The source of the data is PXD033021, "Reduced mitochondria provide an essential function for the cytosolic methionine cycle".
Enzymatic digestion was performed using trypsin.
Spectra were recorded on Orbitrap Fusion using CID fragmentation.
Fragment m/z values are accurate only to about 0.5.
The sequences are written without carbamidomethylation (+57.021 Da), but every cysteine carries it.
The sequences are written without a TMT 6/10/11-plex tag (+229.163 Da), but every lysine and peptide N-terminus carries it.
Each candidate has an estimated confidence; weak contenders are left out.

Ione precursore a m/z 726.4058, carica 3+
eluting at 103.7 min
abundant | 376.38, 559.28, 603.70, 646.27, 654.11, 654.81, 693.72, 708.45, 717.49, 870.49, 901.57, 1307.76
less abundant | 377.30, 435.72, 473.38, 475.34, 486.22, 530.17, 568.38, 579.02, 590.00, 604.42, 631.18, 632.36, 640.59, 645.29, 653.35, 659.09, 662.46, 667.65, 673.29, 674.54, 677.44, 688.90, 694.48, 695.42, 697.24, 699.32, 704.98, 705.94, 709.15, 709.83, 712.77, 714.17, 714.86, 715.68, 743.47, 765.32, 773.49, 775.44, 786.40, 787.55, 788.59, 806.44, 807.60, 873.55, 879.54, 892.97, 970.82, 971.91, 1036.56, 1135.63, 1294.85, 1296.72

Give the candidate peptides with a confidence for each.
SWM(+15.99)SPTTVATPVAQVK (confidence 0.99)

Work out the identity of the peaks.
{"b15^2": 901.57, "y6": 870.49, "y3 or b9^2": 603.70, "y1": 376.38, "b8-18^2": 559.28, "b10^2": 654.81, "b10": 1307.76, "y2 or a2": 475.34, "b8^2": 568.38, "y4": 674.54, "b8": 1135.63, "b7": 1036.56, "y5": 773.49, "y1+i": 377.30}

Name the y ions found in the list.
y1, y4, y5 and y6.

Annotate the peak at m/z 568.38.
m/z 568.38 is identified as b8^2, representing the first 8 residues (SWMSPTTV), charge 2+.